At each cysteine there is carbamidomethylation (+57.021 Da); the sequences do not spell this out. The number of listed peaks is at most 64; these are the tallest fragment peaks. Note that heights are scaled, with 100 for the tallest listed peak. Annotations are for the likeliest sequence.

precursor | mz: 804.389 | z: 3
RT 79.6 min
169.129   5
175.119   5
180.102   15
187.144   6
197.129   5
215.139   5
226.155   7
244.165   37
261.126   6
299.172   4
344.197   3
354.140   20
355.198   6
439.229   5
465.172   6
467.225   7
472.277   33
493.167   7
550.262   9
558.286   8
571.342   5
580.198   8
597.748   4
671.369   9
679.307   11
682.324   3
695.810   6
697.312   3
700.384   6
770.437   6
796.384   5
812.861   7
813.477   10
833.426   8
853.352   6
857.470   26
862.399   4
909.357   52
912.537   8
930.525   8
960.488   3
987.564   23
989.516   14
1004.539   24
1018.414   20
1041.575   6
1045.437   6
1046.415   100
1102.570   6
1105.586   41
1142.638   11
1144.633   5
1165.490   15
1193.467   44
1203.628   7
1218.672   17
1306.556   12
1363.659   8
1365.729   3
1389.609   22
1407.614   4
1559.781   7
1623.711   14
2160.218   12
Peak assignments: 244.17 y2 +PK; 558.29 y5 +NAE; 671.37 y6 +I; 770.44 y7 +V; 857.47 y8 +S; 1004.54 y9 +F; 1105.59 y10 +T; 1218.67 y11 +I; 1365.73 y12 +F; 493.17 b4; 580.20 b5 +S; 909.36 b8 +SLE; 1046.42 b9 +H; 1306.56 b11 +FI; 1407.61 b12 +T; 226.16 y2-H2O; 355.20 y3-H2O; 1389.61 b12-H2O; 1623.71 b14-H2O; 465.17 a4; 1018.41 a9; 187.14 internal-IT-CO; 197.13 internal-IT-H2O; 215.14 internal-IT; 299.17 internal-INA; 354.14 internal-EHS; 467.23 internal-SLEH
ID: (pyro)-QDEHSSLEHFITFSVINAEPK
Est. probability: 99%
PTMs: cyclisation to pyroglutamate on the N-terminus
Source protein: Bet v1-like protein (SMACR_00808, A0A8S8ZYQ9)
Species: Sordaria macrospora
Order not shown by the fragments: Q1-H4, S6-E8, N17-E19, P20-K21

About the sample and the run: Sample species: Sordaria macrospora. Experimental condition: strain: R19027 (wild type); genotype: wild type; genome: PRJNA391581; material: mycelium; time: 7 days; medium: BMM liquid medium; method: trypsin digestion, pH 8. Protease used: trypsin.